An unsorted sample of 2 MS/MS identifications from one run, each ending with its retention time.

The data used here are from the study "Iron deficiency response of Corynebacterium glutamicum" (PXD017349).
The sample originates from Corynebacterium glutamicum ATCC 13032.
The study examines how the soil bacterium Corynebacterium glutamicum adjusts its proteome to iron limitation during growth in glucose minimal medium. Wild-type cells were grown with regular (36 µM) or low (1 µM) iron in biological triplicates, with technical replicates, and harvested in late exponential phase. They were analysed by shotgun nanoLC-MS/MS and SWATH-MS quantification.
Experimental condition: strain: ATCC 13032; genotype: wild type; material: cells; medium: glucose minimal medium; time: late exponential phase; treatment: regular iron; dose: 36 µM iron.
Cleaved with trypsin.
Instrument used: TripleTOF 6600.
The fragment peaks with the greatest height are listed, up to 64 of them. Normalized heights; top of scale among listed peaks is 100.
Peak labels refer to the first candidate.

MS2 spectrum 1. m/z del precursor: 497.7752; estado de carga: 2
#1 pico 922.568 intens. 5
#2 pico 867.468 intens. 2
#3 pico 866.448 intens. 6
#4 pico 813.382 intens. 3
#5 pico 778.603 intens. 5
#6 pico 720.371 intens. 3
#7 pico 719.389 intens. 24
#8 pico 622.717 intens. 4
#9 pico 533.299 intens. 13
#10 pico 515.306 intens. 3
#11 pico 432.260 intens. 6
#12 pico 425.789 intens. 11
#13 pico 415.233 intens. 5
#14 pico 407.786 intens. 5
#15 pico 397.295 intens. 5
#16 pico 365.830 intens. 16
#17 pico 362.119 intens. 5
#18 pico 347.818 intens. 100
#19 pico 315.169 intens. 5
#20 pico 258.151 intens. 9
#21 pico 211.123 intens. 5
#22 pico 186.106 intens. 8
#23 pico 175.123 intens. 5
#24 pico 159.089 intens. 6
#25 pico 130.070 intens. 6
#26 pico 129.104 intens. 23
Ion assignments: y4 at 432.260, y5 +T at 533.299, y6 +W at 719.389, y7 +F at 866.448, y4-NH3 at 415.233, y5-H2O²⁺ at 258.151, immonium W at 159.089
Candidates:
1. KFWTGLSR - 0.99
Recorded at 40.4 min

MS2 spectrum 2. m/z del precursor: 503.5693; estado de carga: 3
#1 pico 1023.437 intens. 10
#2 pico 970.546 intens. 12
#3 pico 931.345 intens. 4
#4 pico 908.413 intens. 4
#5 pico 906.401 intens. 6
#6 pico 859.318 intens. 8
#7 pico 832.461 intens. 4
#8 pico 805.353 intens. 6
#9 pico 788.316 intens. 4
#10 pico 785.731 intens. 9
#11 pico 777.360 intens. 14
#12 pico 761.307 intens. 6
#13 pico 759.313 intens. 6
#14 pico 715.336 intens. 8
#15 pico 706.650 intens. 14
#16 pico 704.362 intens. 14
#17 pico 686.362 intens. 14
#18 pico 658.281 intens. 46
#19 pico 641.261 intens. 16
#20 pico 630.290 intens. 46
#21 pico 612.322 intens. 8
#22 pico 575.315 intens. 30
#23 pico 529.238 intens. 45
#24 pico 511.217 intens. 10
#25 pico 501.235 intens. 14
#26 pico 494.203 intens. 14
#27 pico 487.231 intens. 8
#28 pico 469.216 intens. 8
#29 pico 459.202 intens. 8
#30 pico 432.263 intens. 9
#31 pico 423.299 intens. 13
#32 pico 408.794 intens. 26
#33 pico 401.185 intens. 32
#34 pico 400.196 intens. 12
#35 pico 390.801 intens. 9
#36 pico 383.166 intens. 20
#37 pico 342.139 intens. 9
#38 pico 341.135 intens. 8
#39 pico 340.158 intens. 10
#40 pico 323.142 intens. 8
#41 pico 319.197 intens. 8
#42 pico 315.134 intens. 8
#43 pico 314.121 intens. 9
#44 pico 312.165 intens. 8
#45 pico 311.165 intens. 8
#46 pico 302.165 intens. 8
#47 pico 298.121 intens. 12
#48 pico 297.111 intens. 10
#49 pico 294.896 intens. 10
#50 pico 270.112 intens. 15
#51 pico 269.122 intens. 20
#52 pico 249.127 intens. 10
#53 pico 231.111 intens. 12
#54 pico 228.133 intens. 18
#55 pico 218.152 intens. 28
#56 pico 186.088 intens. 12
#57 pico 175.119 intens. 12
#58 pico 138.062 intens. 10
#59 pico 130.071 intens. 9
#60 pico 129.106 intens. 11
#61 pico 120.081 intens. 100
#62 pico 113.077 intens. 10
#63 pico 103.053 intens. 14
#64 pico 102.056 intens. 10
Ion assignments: y2 +AK at 218.152, y3 +T at 319.197, y6 +ANA at 575.315, y7 +E at 704.362, b3 +ERD at 401.185, b4 +Q at 529.238, b5 +E at 658.281, b6 +F at 805.353, y7-H2O at 686.362, b2-NH3 at 269.122, b3-H2O at 383.166, b5-NH3 at 641.261, b6-NH3 at 788.316, a1 at 102.056, a5 at 630.290, a6 at 777.360, AN internal at 186.088, EAN internal at 315.134, RDQ internal at 400.196, immonium F at 120.081
Candidates:
1. ERDQEFEANATAK - 0.99
Recorded at 15.6 min